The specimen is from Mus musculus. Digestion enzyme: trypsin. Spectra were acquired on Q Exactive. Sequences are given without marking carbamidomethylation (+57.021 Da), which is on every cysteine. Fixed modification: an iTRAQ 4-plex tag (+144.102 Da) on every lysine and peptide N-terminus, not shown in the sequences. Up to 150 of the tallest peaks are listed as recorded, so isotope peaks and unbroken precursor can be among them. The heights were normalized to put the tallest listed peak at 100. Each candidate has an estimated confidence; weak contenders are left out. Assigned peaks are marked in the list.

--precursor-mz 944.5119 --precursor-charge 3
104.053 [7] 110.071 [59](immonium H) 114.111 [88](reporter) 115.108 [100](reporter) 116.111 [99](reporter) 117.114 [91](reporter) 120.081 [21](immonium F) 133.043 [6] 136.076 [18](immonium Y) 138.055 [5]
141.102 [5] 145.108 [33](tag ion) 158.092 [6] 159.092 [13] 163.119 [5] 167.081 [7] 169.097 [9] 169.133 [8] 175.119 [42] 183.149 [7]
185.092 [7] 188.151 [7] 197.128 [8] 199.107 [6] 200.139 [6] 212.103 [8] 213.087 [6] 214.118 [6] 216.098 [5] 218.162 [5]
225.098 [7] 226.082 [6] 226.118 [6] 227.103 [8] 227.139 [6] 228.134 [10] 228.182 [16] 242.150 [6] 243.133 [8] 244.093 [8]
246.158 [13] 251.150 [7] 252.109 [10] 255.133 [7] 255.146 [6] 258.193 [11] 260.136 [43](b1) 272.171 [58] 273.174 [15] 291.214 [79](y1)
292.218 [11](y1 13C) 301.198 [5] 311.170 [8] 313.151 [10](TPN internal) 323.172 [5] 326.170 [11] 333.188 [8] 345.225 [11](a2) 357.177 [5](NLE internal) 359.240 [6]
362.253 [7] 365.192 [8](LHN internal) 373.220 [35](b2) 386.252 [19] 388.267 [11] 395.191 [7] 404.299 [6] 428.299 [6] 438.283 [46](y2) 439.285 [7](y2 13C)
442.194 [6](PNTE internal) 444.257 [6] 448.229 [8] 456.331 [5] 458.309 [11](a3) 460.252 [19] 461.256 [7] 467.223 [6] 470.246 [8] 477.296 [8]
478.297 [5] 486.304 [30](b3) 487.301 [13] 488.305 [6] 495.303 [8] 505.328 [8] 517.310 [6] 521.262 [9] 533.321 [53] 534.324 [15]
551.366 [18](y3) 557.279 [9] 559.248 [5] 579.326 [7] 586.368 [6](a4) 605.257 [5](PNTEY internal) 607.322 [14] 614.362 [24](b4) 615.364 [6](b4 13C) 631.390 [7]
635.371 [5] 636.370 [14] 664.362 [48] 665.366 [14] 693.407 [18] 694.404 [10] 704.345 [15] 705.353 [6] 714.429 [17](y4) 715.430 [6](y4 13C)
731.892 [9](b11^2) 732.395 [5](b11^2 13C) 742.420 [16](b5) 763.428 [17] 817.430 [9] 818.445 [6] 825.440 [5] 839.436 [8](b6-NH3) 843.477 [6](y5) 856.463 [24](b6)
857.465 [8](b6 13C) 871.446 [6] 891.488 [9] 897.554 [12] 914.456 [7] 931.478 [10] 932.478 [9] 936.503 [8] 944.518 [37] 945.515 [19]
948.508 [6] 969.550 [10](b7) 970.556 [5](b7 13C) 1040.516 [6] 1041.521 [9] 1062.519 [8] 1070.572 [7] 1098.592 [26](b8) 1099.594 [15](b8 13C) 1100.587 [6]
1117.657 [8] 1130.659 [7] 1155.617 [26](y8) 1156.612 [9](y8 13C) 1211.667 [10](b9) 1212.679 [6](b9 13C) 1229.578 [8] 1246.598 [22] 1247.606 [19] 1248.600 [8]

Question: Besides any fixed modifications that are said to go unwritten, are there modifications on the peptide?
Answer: Negative.

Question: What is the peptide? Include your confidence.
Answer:
1. DILQQNLELHNLTPNTEYLFK [confident, 99%]

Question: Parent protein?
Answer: Tripartite motif-containing protein 42 (Trim42, Q9D2H5), residues 658 to 678.

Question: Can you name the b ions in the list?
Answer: b1, b2, b3, b4, b5, b6, b7, b8, b9 and b11.